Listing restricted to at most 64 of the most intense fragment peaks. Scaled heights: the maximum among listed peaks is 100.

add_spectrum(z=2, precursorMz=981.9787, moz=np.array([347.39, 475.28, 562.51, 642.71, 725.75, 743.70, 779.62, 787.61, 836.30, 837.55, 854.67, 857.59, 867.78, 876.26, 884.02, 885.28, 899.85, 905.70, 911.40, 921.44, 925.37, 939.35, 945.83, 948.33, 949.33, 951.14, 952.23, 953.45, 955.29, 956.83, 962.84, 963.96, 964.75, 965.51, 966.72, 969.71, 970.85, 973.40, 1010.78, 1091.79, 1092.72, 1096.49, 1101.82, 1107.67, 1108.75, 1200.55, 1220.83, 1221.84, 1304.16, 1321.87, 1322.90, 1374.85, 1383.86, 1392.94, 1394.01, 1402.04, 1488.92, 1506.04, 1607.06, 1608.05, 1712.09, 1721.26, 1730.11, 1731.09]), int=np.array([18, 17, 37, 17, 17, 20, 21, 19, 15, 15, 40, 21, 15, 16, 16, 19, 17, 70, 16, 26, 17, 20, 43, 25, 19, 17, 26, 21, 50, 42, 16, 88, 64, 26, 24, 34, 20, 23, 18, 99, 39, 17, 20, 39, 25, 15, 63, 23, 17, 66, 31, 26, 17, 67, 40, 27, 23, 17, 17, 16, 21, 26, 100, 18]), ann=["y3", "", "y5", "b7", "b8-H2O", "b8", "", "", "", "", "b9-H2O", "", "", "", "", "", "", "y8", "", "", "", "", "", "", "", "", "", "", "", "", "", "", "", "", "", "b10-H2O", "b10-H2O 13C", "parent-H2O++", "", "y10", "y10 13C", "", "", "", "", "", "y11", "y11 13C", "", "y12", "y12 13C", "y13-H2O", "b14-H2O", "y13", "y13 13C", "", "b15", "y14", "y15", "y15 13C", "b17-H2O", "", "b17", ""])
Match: DVAATLATEDADDLSQISK
Confidence in the match: 0.99
Modifications: none; Theoretical neutral mass: 1961.9429 Da; Backbone bonds with an ion: 11 of 18; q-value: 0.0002; Measured neutral mass: 1961.943 Da; Residues whose order the peaks leave open: D1-A4, D10-A11, D12-L14, S18-K19

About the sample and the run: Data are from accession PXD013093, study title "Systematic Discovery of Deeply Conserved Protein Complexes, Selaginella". organism=Selaginella moellendorffii. Conditions of this sample: run type: fraction series; material: green tissue; extract: native protein extract, size exclusion chromatography; fraction: SEC fraction 03. The digest was prepared with trypsin. The instrument was Orbitrap Fusion Lumos. The fragment scans are low resolution (about ±0.5 m/z).